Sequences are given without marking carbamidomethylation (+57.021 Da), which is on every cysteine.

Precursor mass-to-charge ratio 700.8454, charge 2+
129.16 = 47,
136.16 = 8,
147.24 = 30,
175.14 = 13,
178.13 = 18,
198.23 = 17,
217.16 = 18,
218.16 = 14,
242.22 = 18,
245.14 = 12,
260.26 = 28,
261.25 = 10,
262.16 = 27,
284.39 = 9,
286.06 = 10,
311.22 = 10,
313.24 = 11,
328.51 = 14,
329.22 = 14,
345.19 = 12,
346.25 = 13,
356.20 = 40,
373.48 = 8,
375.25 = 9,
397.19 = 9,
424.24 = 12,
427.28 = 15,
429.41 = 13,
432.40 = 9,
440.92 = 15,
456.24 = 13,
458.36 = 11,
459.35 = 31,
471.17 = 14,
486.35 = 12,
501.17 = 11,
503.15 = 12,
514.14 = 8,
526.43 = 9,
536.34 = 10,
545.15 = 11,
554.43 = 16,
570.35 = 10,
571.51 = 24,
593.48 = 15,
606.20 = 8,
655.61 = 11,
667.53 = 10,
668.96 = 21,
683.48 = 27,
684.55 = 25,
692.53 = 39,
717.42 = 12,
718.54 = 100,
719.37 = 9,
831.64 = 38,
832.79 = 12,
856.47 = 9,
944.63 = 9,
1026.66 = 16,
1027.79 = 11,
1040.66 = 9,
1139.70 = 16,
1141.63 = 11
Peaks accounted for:
ion	m/z
y(1)-18	129.16
y(1)	147.24
y(2)-18	242.22
b(2)-17	245.14
y(2)	260.26
b(2)	262.16
b(3) or y(3)	375.25
y(4)	432.40
y(5)-17	486.35
y(7)	717.42
y(10)	1026.66
y(10) M+1	1027.79
y(11)	1139.70
b(11)	1141.63
Ranking:
  M(ox)NIGDHITAGDIK [99%]
PTMs: oxidation on M1
Molecular formula: C58H97N17O21S
Precursor error: -0.2 ppm
Matched intensity: 24%
Backbone bonds with an ion: 6 of 12
Protein match: Large ribosomal subunit protein bL25 (rplY, Q9RX88)
Residues: 141-153
Protein's organism: Deinococcus radiodurans
Measured neutral mass: 1399.676 Da
Order not fixed by the main ion series: M1-N2, G4-H6, I7-A9, G10-D11

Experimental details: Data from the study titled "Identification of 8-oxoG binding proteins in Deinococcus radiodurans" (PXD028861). The sample was sourced from Deinococcus radiodurans R1 = ATCC 13939 = DSM 20539. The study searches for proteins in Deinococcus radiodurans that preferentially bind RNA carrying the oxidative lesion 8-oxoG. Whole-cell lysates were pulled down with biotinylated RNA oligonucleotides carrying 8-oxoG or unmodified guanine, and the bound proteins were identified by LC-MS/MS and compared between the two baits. Lysates were pulled down with biotinylated 8-oxoG or unmodified 24-mer RNA on streptavidin beads and eluted with high salt. The eluate was run briefly into SDS-PAGE and digested with trypsin in-gel. LC-MS/MS on Orbitrap, with Sequest HT spectral counting. Conditions of this sample: strain: R1 (ATCC 13939); material: whole-cell lysate; genotype: wild type; treatment: 8-oxoG-modified RNA bait; medium: TGY; time: harvested at OD600 0.8; extract: RNA affinity pull-down eluate. Digested with trypsin. Tandem mass spectra were obtained by HCD. MS2 resolution: low (0.5 m/z tolerance).